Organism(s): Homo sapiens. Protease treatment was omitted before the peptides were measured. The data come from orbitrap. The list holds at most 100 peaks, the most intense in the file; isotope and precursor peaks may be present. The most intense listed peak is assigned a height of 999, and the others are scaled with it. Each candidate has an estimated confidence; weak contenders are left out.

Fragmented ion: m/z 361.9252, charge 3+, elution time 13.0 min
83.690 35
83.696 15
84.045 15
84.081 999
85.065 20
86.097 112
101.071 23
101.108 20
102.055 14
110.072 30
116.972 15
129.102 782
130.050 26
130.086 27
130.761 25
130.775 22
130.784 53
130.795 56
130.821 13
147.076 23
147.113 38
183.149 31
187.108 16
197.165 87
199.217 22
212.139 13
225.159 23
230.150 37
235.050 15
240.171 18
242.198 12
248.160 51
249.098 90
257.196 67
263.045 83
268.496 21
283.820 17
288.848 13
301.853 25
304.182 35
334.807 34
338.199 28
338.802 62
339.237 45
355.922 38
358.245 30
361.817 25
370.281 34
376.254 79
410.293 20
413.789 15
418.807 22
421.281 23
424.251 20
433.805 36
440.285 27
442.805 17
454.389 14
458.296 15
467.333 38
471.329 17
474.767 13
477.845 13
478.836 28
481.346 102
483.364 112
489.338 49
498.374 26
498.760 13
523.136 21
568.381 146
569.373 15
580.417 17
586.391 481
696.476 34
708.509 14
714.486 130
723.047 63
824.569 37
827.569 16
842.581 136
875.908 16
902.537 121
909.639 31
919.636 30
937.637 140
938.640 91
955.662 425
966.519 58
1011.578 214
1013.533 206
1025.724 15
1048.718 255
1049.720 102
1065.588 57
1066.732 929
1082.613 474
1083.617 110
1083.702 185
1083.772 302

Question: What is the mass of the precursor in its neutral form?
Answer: Using (m/z − 1.00728) × 3, the mass is 1082.754 Da.

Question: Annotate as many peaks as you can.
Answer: 84.081 [imm K-NH3]; 86.097 [imm L/I]; 101.108 [a(1)]; 129.102 [y(1)-H2O]; 130.086 [y(1)-NH3]; 147.113 [y(1)]; 225.159 [b(2)-NH3]; 230.150 [y(2)-H2O]; 248.160 [y(2)]; 339.237 [KPI internal]; 355.922 [precursor-H2O+++]; 358.245 [y(3)-H2O]; 370.281 [b(3)]; 376.254 [y(3)]; 410.293 [b(7)-NH3++]; 418.807 [b(7)++]; 440.285 [PIKT internal]; 467.333 [IKKP internal]; 471.329 [y(4)-H2O]; 481.346 [b(4)-NH3]; 489.338 [y(4)]; 498.374 [b(4)]; 568.381 [y(5)-H2O]; 586.391 [y(5)]; 696.476 [y(6)-H2O]; 708.509 [b(6)]; 714.486 [y(6)]; 824.569 [y(7)-H2O]; 842.581 [y(7)]; 919.636 [b(8)-H2O]; 955.662 [y(8)]

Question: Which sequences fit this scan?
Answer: KIKKPIKTK
Est. probability: 99%